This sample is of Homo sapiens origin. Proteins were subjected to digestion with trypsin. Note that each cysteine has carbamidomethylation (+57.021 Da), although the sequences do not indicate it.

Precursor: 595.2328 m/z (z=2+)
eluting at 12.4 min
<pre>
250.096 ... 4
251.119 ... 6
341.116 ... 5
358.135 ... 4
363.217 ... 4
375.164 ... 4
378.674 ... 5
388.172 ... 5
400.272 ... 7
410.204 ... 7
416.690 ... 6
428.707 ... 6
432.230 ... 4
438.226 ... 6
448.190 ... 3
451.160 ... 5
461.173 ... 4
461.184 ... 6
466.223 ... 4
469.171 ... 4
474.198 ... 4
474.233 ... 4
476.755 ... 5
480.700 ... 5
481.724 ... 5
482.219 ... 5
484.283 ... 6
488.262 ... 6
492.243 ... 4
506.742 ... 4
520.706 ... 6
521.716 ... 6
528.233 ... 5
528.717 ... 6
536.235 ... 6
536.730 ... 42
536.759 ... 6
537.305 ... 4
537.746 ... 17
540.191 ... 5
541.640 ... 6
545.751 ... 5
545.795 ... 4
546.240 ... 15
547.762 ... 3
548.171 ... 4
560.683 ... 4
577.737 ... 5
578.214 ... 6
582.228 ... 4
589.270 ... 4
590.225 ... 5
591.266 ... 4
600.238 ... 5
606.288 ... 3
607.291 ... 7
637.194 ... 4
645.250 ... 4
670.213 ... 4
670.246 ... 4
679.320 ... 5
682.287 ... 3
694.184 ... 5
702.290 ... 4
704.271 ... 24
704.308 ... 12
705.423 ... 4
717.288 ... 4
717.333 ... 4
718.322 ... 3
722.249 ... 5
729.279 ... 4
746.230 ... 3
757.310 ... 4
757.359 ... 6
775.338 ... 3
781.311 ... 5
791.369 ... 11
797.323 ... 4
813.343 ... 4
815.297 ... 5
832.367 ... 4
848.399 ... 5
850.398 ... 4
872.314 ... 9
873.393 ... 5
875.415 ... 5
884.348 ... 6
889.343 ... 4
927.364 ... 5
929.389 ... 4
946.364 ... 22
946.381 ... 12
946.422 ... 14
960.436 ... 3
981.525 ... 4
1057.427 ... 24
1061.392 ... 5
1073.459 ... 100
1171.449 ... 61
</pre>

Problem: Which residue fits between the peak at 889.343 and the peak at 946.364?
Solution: The spacing comes out at 57.021. That corresponds to glycine (G), residue mass 57.021.

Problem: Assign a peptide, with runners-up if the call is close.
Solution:
1. QDGGQNES[+79.9663]FK | 0.99

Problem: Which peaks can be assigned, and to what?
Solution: 358.135 [b4], 461.184 [y3], 469.171 [b5-17], 492.243 [y4-98], 546.240 [parent-98^2+], 582.228 [b6-18], 590.225 [y4], 600.238 [b6], 606.288 [y5-98], 704.271 [y5], 729.279 [b7], 791.369 [y7-98], 815.297 [y6-17], 848.399 [y8-98], 872.314 [y7-17], 889.343 [y7], 946.364 [y8], 1061.392 [y9]

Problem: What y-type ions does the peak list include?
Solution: y3, y4, y5, y7, y8 and y9.

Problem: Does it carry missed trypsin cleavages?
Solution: None present.

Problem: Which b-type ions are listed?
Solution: b4, b6 and b7.